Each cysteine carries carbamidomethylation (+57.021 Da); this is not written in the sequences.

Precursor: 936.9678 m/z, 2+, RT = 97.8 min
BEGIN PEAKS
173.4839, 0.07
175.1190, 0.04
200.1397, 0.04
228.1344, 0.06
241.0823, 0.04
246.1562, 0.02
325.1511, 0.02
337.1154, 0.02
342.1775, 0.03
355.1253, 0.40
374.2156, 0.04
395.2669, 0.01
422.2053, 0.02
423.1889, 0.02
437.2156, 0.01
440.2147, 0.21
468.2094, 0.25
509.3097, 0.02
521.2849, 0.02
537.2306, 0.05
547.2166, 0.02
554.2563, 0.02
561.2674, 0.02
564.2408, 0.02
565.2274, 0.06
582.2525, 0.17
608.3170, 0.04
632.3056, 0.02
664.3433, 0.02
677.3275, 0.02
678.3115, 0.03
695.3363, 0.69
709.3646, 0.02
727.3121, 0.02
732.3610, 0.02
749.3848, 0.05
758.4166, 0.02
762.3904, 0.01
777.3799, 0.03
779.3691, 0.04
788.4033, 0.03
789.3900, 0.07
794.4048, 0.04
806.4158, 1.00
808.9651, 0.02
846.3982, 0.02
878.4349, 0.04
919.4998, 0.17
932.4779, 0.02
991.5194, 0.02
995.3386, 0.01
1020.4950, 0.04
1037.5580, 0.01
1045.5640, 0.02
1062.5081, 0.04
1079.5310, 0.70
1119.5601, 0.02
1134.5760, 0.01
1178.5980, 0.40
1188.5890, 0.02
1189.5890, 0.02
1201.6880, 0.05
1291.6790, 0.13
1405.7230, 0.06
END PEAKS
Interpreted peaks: y1 (175.1190); int. NL-CO (200.1397); int. NL (228.1344); b2 (241.0823); y2 (246.1562); b3-H2O (337.1154); int. NLN (342.1775); b3 (355.1253); y3 (374.2156); a4 (440.2147); b4 (468.2094); y4 (521.2849); a5 (554.2563); int. PTSFQ (561.2674); b5-H2O (564.2408); b5-NH3 (565.2274); b5 (582.2525); y5 (608.3170); int. PTSFQA (632.3056); b6-H2O (677.3275); b6-NH3 (678.3115); b6 (695.3363); y6 (709.3646); b7-NH3 (777.3799); y7-H2O (788.4033); y7-NH3 (789.3900); b7 (794.4048); y7 (806.4158); y8 (919.4998); y9-NH3 (1062.5081); y9 (1079.5310); y10 (1178.5980); y11 (1291.6790); y12 (1405.7230)
First choice: [-17.0265]-QENLNLVCIPTSFQAR
P(correct): 0.99
Modified residues: cyclisation to pyroglutamate on the N-terminus | Calculated monoisotopic mass: 1871.9200 Da | Protein match: Ribose-5-phosphate isomerase (RPIA, P49247)

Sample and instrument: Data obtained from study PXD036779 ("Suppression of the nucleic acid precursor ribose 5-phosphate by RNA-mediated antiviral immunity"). The sample was sourced from Homo sapiens. Experimental condition: strain: HEK293 (PKR suppressed); material: cells; time: 48 h after transfection; extract: GFP-Trap pull-down, tryptic digest. Peptides were generated by digestion with trypsin. The mass spectrometer used for acquisition was Orbitrap Fusion.